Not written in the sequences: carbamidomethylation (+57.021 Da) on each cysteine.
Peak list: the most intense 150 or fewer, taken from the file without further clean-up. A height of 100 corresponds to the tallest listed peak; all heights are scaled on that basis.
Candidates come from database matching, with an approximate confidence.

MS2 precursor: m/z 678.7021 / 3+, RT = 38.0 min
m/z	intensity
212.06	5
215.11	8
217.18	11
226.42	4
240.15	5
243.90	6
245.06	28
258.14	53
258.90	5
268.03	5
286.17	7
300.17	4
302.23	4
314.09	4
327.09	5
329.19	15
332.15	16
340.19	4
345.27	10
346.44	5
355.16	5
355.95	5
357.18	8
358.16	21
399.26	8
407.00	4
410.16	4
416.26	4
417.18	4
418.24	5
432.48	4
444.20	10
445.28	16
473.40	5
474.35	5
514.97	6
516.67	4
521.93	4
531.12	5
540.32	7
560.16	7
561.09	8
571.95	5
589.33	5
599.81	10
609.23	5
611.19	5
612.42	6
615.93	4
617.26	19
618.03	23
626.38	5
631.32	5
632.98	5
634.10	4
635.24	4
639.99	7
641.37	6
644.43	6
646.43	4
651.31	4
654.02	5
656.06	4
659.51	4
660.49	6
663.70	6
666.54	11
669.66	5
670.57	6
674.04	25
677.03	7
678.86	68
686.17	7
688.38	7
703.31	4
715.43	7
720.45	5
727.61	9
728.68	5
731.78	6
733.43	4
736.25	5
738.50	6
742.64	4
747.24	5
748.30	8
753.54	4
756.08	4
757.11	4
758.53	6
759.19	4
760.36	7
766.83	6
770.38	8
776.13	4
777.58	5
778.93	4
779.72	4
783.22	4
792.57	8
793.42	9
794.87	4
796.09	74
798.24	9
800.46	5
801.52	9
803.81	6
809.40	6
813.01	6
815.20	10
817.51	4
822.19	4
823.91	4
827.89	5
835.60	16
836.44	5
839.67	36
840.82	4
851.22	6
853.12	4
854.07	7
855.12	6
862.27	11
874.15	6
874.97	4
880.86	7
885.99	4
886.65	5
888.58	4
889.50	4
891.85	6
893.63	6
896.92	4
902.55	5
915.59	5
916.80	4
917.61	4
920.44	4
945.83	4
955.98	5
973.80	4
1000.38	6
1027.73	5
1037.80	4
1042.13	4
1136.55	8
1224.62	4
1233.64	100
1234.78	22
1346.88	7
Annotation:
y5	589.33
y7	835.60
y10	1136.55
y11	1233.64
y11(2+)	617.26
y14(2+)	796.09
y15(2+)	839.67
b3	258.14
b4	357.18
b5	444.20
b8	801.52
y3-17 or a4	329.19
y12(2+) or b13(2+)	674.04
y7 isotope	836.44
y11 isotope	1234.78
Call: AADVSPFLPSTLFVDQAKK
Posterior probability: 0.99
Mods: none
Elemental formula: C94H148N22O28
Theoretical neutral mass: 2033.0833 Da
Source protein: Carboxypeptidase (ctsa-2, Q94269)
Organism: Caenorhabditis elegans
Measured neutral mass: 2033.084 Da
Stretches of unproven order: A1-D3, P6-L8, S10-L12, F13-V14, D15-K19

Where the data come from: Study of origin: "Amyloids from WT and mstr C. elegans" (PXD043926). Source organism: Caenorhabditis elegans. Sample conditions: strain: N2; genotype: wild type; material: whole worms; time: young adult; extract: amyloid enrichment (water-recovered, NaCl-precipitated insoluble fraction). Proteins were cut into peptides with trypsin. Spectra from Orbitrap Fusion Lumos, fragmentation method HCD. MS2 resolution: low (0.5 m/z tolerance).